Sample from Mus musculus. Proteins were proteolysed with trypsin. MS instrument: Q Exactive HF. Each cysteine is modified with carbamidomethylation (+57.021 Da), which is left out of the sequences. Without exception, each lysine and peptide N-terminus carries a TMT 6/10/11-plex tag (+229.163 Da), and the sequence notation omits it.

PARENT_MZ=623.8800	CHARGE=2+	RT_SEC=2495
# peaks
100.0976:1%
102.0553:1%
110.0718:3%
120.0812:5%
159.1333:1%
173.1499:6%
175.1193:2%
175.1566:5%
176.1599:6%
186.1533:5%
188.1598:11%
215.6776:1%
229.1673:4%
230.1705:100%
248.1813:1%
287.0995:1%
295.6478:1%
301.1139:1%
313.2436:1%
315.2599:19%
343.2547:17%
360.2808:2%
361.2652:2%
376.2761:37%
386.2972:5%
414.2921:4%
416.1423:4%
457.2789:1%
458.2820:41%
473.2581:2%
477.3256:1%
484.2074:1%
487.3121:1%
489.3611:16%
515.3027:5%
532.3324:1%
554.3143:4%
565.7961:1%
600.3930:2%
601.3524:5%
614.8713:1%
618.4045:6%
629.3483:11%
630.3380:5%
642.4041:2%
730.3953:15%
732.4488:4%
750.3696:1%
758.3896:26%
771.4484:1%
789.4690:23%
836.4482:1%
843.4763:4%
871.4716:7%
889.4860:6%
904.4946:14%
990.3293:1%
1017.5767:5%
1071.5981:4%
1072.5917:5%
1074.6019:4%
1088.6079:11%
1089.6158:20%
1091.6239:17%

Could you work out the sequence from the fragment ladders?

Precursor neutral mass is 1245.745 Da (m/z 623.8800, charge state 2+).

y ladder from the C-terminus, baseline water + proton = 19.018:
y1 376.2761: +357.2583 = K(+229.16)
y2 489.3611: +113.0850 = L/I
y3 618.4045: +129.0434 = E
y4 732.4488: +114.0443 = N
y5 789.4690: +57.0202 = G
y6 904.4946: +115.0256 = D
From the final y ion to the full peptide (MH+): 342.26 = L/I with the terminal +229.16

Reading the b ions from the N-terminus, with a proton (1.007) as the start:
b1 343.2547: +342.2474 = L/I with the terminal +229.16
b2 458.2820: +115.0273 = D
b3 515.3027: +57.0207 = G
b4 629.3483: +114.0456 = N
b5 758.3896: +129.0413 = E
b6 871.4716: +113.0820 = L/I
From the final b ion to the whole peptide (MH+ minus water): 357.27 = K(+229.16)

For the matched peptide, LDGNEIK, the calculated mass is 1245.733 Da. Note that the steps do not separate L from I.

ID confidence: fairly confident
Fragment annotation:
- 102.0553: imm(E)
- 230.1705: tag ion
- 287.0995: internal DGN
- 301.1139: internal GNE
- 315.2599: a1
- 343.2547: b1
- 376.2761: y1
- 416.1423: internal DGNE
- 458.2820: b2
- 487.3121: a3
- 489.3611: y2
- 515.3027: b3
- 600.3930: y3-18
- 601.3524: a4
- 614.8713: prec-18(2+)
- 618.4045: y3
- 629.3483: b4
- 730.3953: a5
- 732.4488: y4
- 758.3896: b5
- 789.4690: y5
- 843.4763: a6
- 871.4716: b6
- 904.4946: y6